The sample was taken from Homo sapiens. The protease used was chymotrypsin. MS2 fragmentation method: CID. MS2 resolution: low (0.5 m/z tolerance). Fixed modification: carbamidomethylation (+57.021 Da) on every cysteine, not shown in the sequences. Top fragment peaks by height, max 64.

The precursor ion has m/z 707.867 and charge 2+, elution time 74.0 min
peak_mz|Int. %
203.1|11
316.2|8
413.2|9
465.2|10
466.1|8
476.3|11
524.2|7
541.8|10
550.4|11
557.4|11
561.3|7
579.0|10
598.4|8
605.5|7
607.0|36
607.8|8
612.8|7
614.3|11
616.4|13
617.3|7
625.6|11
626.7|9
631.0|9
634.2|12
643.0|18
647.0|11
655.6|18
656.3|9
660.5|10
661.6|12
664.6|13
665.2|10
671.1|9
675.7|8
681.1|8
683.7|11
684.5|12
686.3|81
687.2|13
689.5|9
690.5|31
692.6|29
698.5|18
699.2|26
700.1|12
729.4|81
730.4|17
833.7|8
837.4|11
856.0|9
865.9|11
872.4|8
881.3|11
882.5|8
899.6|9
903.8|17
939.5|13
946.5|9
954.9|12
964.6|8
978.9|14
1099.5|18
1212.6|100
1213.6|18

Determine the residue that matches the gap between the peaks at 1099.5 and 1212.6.
Observed 113.1, residue mass 113.1, matched to leucine or isoleucine (L/I).

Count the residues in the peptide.
A total of 12 residues.

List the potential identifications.
VNERVMPICLPS (confidence 90%)

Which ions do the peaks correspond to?
y2 (203.1); y3 (316.2); y4 (476.3); b9(2+) (550.4); b5 (598.4); b10(2+) (607.0); y6 (686.3); y6 iso1 (687.2); b6 (729.4); b6 iso1 (730.4); b8 (939.5); b9 (1099.5); b10 (1212.6); b10 iso1 (1213.6)

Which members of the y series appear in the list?
y2, y3, y4 and y6.

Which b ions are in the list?
b5, b6, b8, b9 and b10.

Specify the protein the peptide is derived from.
Haptoglobin (HP, P00738), residues 258 to 269 (shared; other genes: 1).